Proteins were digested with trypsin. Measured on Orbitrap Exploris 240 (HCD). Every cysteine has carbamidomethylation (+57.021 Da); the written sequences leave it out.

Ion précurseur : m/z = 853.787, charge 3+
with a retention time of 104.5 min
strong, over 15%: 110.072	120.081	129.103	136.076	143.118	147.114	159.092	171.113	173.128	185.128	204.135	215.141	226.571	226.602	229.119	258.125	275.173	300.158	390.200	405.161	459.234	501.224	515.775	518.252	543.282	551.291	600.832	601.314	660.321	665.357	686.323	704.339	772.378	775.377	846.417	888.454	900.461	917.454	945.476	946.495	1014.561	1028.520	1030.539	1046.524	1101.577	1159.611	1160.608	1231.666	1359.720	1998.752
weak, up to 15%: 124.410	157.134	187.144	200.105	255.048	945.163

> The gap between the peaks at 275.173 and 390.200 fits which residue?
The distance between the peaks is 115.027, which fits the residue mass of aspartate (D), 115.027.

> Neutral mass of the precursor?
2558.339 Da; that is (m/z − 1.00728) times 3.

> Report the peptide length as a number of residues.
It contains 25 residues.

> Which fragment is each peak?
{"147.11": "y1", "204.14": "y2", "275.17": "y3", "390.20": "y4", "704.34": "y6", "775.38": "y7", "888.45": "y8", "945.48": "y9", "1046.52": "y10", "1159.61": "y11", "258.13": "b2", "405.16": "b3", "518.25": "b4", "846.42": "b8", "917.45": "b9", "1030.54": "b10", "1101.58": "b11", "129.10": "y1-H2O", "501.22": "y5-NH3", "686.32": "y6-H2O", "1028.52": "y10-H2O", "143.12": "internal LG-CO", "157.13": "internal AI-CO", "171.11": "internal LG", "185.13": "internal AI", "187.14": "internal TL-CO", "215.14": "internal TL", "229.12": "internal VE", "300.16": "internal AVE", "159.09": "imm. W"}

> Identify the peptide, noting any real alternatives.
WAM[+15.9949]LGTLGAIAVEALTGIAWQDAGK - high, 99%

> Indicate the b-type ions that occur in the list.
b2, b3, b4, b8, b9, b10 and b11.